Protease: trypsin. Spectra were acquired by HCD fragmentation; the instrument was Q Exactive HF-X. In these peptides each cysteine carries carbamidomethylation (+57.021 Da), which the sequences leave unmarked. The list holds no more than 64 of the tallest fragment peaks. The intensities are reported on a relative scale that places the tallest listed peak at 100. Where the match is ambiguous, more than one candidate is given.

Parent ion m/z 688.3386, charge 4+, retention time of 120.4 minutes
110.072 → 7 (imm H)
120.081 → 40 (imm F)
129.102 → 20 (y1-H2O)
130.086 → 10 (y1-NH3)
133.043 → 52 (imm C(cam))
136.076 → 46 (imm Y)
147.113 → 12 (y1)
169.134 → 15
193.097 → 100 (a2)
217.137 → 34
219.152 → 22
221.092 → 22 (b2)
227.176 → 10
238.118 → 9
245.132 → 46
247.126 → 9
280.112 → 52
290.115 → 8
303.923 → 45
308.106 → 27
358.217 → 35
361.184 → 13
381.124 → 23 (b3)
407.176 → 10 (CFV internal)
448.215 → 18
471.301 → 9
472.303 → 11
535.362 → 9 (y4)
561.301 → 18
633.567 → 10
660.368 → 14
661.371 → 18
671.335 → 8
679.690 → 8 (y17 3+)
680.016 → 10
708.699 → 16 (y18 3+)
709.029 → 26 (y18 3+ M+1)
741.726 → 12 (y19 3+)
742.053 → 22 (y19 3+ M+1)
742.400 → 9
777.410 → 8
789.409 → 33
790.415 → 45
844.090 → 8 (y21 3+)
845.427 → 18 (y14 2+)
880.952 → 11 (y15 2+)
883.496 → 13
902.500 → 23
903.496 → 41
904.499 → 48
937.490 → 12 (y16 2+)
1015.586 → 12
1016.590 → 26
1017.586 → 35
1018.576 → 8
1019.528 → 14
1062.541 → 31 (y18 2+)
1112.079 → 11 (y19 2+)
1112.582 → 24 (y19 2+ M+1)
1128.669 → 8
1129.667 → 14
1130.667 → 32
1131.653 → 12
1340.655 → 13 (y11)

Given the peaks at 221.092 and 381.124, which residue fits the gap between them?
The gap equals 160.032 and corresponds to cysteine (C) with carbamidomethylation, which has a residue mass of 160.031.

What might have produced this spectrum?
GYCFVSYLAHLVGDQDQFDKFLK 0.99
Further peaks fit a co-eluting peptide: LMLLLEVISGER [z=2] - 245.132 -> b2, 358.217 -> b3, 361.184 -> y3, 448.215 -> y4, 471.301 -> b4, 561.301 -> y5, 660.368 -> y6, 789.409 -> y7, 902.500 -> y8, 1015.586 -> y9, 1128.669 -> y10